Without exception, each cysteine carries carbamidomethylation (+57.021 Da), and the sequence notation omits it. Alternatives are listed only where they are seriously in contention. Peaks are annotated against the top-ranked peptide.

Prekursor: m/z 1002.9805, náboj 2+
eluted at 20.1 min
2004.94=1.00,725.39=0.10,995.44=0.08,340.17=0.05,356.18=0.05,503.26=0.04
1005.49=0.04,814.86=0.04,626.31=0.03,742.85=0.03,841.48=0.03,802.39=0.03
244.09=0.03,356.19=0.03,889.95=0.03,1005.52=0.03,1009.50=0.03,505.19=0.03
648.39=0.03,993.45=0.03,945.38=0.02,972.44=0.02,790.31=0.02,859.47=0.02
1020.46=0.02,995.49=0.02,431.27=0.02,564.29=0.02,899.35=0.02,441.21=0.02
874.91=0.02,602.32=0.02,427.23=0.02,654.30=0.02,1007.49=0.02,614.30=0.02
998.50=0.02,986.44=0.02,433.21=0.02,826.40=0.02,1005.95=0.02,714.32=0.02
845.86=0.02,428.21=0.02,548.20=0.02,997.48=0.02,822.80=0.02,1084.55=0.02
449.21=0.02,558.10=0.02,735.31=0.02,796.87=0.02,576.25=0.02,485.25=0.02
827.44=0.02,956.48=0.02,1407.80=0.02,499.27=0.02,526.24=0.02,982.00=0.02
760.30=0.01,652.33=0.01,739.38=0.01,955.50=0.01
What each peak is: 725.39 b8; 503.26 y4; 626.31 b7; 356.19 b4; 1020.46 y9; 602.32 y5; 1084.55 b11; 576.25 y10^2+; 485.25 y4-H2O
Peptide matches:
1. GQGLQAAVEMVDGM(+15.99)VQEAR (confidence 75%)
2. GQGLQAAVEM(+15.99)VDGMVQEAR (confidence 10%)
These differ only in where the modification sits.
Neutral mass: 2003.946 Da

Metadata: The sample material stems from Akkermansia muciniphila ATCC BAA-835. Conditions of this sample: strain: ATCC BAA-835; treatment: monoculture; medium: BHI base medium; material: cell pellet; time: 24 h. Digested with trypsin. Spectra were acquired on timsTOF Pro.